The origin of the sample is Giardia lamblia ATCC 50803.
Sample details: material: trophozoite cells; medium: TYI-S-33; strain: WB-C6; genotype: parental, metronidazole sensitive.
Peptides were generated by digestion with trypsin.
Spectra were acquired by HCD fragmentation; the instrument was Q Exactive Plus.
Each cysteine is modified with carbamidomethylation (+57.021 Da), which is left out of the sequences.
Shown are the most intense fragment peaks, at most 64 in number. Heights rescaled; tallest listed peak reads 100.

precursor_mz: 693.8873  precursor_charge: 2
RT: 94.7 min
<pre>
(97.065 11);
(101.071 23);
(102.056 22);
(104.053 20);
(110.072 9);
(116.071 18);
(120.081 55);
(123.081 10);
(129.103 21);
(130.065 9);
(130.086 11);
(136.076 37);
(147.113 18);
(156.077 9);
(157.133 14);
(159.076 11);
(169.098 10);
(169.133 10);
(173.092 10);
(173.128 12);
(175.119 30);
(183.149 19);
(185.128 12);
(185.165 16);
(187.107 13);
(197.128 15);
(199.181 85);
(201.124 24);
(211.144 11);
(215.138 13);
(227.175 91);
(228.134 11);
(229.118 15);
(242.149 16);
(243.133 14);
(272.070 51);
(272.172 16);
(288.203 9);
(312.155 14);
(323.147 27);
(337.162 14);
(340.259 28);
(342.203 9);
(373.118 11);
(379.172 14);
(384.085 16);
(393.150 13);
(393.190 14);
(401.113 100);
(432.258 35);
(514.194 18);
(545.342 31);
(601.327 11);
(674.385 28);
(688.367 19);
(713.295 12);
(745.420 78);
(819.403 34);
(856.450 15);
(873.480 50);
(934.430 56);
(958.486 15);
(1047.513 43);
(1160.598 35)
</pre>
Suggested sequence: ILLLDMSSELPR
Posterior probability: 99%
Calculated monoisotopic mass: 1385.7588 Da
Backbone bonds with an ion: 9 of 11
Source protein: Uncharacterized protein (GL50803_0060562, A0A644F4A6)
Protein positions: 2036-2047
Precursor neutral mass: 1385.760 Da
Residues whose order the peaks leave open: E9-L10
Peak annotations: y1 +R (175.119), y2 +P (272.172), y5 +SEL (601.327), y6 +S (688.367), y7 +M (819.403), y8 +D (934.430), y9 +L (1047.513), y10 +L (1160.598), b2 +IL (227.175), b3 +L (340.259), b8 (873.480), a2 (199.181), int. LLD (342.203), imm E (102.056), imm M (104.053)